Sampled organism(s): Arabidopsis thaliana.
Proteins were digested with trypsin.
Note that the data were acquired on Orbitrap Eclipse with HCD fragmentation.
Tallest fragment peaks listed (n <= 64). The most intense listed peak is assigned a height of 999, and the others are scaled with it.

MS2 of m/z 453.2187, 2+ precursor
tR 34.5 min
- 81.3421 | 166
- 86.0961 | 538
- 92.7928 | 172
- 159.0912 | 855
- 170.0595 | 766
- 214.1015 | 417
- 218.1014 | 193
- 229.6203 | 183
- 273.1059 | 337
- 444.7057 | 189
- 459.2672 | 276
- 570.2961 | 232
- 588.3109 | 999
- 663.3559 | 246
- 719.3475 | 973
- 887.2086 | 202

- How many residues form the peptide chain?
  7 residues.

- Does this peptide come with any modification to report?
  No modification to report.

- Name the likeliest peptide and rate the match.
  * WMENLGR, very strong, 98%

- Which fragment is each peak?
  86.10 L/I immonium, 159.09 W immonium, 444.71 precursor-NH3++, 459.27 y4, 570.30 y5-H2O, 588.31 y5, 719.35 y6